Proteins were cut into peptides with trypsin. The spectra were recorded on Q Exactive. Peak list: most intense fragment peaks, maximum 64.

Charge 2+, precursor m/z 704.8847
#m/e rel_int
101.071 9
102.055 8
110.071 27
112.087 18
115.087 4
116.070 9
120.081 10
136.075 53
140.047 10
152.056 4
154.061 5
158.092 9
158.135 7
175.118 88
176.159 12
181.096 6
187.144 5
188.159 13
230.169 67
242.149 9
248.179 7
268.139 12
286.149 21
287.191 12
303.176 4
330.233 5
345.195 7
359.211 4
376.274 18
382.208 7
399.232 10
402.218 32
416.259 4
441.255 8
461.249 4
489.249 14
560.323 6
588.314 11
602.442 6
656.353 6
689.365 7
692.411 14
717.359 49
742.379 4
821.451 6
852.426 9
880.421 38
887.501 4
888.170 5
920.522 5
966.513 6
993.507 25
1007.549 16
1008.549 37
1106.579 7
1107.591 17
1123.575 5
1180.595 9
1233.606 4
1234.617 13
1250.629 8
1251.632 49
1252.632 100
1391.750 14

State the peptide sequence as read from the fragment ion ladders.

Precursor record: m/z 704.8847 | charge 2+ | neutral mass 1407.755 Da.

From a start of water plus a proton (19.018), the y ions read from the C-terminal end:
y1 175.118: +156.100 = R
y2 303.176: +128.058 = Q
y3 416.259: +113.083 = L/I
y5 692.411: +276.152 = perhaps L/I + Y (order unknown)
y6 821.451: +129.040 = E
y7 920.522: +99.071 = V
y8 1007.549: +87.027 = S
From the final y ion to the whole peptide (MH+): 401.21 = perhaps D + G, after taking off the terminal +229.16 (order unknown)

b series from the N-terminal end, starting value H+ (1.007):
b1 287.191: +286.184 = G with the terminal +229.16
b2 402.218: +115.027 = D
b3 489.249: +87.031 = S
b4 588.314: +99.065 = V
b5 717.359: +129.045 = E
b6 880.421: +163.062 = Y
b7 993.507: +113.086 = L/I
b8 1106.579: +113.072 = L/I
(MH+ - H2O) less the final b ion: 284.17 = perhaps Q + R (order unknown)

The matching sequence is (+229.16)-GDSVEYLLQR, which has a calculated mass of 1407.756 Da. Telling L from I takes more than these masses.

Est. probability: 0.99
Annotation:
Imm-Q 101.071
Imm-E 102.055
Imm-R-NH3 112.087
Imm-Y 136.075
y1-NH3 158.092
y1 175.118
whole tag 230.169
internal LQ 242.149
y2-NH3 286.149
b1 287.191
y2 303.176
y3-NH3 399.232
b2 402.218
y3 416.259
a3 461.249
b3 489.249
a4 560.323
b4 588.314
a5 689.365
y5 692.411
b5 717.359
y6 821.451
a6 852.426
b6 880.421
y7 920.522
b7 993.507
y8 1007.549
b8 1106.579